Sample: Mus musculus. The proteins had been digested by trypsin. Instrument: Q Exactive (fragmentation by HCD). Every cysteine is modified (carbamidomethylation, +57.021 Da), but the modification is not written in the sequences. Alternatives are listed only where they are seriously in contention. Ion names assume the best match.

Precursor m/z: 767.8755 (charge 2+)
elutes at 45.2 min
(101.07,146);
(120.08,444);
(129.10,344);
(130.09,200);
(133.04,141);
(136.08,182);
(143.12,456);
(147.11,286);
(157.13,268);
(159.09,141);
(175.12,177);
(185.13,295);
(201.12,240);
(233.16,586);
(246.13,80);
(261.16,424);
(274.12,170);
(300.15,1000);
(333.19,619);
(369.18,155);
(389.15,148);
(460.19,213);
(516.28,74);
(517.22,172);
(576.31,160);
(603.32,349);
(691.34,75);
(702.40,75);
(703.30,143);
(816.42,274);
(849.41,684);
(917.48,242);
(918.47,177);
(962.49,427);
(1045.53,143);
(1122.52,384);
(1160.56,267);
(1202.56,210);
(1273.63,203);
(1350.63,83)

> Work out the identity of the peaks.
- 129.10: y1-H2O
- 130.09: y1-NH3
- 133.04: immonium C(cam)
- 147.11: y1
- 157.13: a2
- 159.09: immonium W
- 185.13: b2
- 246.13: int LC-CO
- 274.12: int LC
- 300.15: b3
- 333.19: y2
- 389.15: int DLC
- 460.19: int ADLC
- 576.31: y4
- 691.34: y5
- 849.41: y7
- 962.49: y8
- 1122.52: y9
- 1202.56: b11
- 1350.63: y11

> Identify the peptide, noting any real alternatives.
IADLCLGTDKDWK (fairly confident, 90%)

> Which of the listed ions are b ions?
b2, b3 and b11.

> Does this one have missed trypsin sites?
1 skipped, after K10.

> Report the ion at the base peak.
m/z 300.15 is due to b3, that is, the first 3 residues (IAD), charge 1+.